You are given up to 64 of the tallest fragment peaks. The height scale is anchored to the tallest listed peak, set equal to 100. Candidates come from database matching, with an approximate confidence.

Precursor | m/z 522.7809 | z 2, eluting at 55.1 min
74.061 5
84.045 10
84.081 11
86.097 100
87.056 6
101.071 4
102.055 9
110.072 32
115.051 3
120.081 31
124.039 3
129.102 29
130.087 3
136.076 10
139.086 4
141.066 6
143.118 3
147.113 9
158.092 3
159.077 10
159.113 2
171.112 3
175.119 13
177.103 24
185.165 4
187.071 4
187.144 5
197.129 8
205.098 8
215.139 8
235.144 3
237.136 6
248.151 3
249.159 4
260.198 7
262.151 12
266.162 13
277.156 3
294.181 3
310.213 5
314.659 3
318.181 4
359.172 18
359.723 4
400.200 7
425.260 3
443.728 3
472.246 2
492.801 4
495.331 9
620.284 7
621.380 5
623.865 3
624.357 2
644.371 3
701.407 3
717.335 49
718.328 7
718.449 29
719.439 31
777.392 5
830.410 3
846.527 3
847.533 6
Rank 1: LTIPSSC(+71.04)PR
Posterior probability: 60%
Alternative assignments: something unlisted [40%]
Peak identities:
| m/z | ion |
|---|---|
| 74.061 | Imm-T |
| 86.097 | Imm-L/I |
| 158.092 | y1-NH3 |
| 175.119 | y1 |
| 187.144 | a2 |
| 197.129 | b2-H2O |
| 215.139 | b2 |
| 310.213 | b3-H2O |
| 359.172 | y6(2+) |
| 620.284 | y5 |
| 717.335 | y6 |

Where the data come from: Taxon: Homo sapiens. The protease here was trypsin. Instrument: Q Exactive HF, HCD.